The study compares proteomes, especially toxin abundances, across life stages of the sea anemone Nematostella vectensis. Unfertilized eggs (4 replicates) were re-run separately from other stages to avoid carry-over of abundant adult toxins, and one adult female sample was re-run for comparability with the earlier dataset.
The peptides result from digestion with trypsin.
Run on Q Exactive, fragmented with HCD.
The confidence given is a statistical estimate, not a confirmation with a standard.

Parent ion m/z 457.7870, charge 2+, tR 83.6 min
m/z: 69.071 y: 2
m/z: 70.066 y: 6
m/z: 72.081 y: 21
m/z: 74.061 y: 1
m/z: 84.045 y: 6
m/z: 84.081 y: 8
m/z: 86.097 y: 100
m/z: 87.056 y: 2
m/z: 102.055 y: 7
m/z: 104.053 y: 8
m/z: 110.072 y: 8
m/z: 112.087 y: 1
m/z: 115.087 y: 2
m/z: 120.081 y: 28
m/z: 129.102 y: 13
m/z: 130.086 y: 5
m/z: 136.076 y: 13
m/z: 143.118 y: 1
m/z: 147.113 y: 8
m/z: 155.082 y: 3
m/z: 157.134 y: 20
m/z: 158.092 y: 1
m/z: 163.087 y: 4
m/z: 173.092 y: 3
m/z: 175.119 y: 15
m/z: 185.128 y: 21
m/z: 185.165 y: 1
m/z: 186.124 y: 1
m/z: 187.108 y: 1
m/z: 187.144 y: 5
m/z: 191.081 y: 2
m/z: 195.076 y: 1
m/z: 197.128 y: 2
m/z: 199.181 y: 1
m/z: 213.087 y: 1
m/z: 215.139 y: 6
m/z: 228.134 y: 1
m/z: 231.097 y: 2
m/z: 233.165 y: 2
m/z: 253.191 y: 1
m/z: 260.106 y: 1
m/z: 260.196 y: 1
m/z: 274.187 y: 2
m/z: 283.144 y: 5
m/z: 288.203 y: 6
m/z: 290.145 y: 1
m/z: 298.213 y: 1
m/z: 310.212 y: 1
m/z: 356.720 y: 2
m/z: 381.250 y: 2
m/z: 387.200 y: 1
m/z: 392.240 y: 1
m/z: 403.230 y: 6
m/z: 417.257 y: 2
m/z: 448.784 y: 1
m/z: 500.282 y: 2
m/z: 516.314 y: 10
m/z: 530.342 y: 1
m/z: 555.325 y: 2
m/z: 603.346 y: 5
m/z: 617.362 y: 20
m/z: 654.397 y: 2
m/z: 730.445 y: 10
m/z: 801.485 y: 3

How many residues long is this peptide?
Residue count: 8.

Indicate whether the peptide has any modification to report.
No.

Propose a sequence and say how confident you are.
1) LAITLIDR: confident, 98%

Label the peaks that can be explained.
86.097 [L/I immonium]; 185.128 [b2]; 617.362 [y5]; 157.134 [a2]; 175.119 [y1]; 516.314 [y4]; 730.445 [y6]; 403.230 [y3]; 215.139 [int(IT)]; 187.144 [int(IT-CO)]; 801.485 [y7]; 381.250 [b4-H2O]; 356.720 [y6-H2O^2]; 197.128 [int(IT-H2O)]; 290.145 [y2]; 74.061 [T immonium]; 112.087 [R-NH3 immonium]; 448.784 [prec-H2O^2]; 158.092 [y1-NH3]; 298.213 [b3]; 392.240 [y7-H2O^2]